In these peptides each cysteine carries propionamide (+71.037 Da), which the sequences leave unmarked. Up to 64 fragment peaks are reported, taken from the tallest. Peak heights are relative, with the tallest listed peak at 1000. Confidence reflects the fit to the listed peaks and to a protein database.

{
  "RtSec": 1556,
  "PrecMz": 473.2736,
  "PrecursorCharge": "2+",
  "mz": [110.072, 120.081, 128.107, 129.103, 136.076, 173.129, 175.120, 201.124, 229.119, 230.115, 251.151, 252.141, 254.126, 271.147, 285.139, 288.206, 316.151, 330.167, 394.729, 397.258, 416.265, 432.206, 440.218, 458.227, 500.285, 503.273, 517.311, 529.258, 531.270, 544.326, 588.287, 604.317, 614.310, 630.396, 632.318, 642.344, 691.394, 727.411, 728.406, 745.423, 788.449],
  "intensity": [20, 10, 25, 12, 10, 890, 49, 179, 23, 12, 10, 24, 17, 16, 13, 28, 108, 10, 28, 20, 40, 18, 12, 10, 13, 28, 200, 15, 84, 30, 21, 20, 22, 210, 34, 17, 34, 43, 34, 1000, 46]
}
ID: SIDLTQIR
Est. probability: 99%
Modifications: none
Share of listed intensity explained: 82%
Bond coverage: 6 of 7
Measured neutral mass: 944.533 Da
Order taken from the database: S1-I2
Ion assignments:
mz,ion
173.13,a2
175.12,y1
201.12,b2
229.12,int ID
230.12,int TQ
288.21,y2
316.15,b3
330.17,int DLT
416.27,y3
458.23,int DLTQ
500.29,y4-17
517.31,y4
630.40,y5
727.41,y6-18
745.42,y6

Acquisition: The sample was prepared from Desulfofundulus sp. TPOSR. enzyme=trypsin. Peptides were fragmented with HCD and the spectra were recorded on Orbitrap Exploris 480.